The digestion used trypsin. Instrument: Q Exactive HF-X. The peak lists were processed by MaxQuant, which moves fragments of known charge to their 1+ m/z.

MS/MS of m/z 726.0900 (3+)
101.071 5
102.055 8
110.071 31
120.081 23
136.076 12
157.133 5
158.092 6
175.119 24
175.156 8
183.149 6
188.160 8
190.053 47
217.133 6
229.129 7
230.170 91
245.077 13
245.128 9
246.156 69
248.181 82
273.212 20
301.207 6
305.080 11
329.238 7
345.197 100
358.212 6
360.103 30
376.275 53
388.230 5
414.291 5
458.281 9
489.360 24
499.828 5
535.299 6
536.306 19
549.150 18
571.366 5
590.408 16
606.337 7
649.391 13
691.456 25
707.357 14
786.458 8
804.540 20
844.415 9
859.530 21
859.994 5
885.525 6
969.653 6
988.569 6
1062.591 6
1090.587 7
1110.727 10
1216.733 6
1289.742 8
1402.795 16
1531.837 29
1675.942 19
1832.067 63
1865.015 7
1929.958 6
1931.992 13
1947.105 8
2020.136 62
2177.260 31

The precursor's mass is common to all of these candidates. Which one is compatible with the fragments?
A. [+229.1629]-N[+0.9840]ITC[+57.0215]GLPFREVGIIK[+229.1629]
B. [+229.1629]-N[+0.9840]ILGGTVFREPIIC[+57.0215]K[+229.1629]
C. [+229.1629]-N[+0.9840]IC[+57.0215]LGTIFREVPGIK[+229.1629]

Choice B, [+229.1629]-N[+0.9840]ILGGTVFREPIIC[+57.0215]K[+229.1629].

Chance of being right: 0.99
Matched peaks: 102.055 = immonium E, 120.081 = immonium F, 230.170 = tag ion, 345.197 = b1, 376.275 = y1, 458.281 = b2, 536.306 = y2, 571.366 = b3, 649.391 = y3, 786.458 = b6, 859.530 = y5, 859.994 = y13^2+, 885.525 = b7, 988.569 = y6, 1832.067 = y14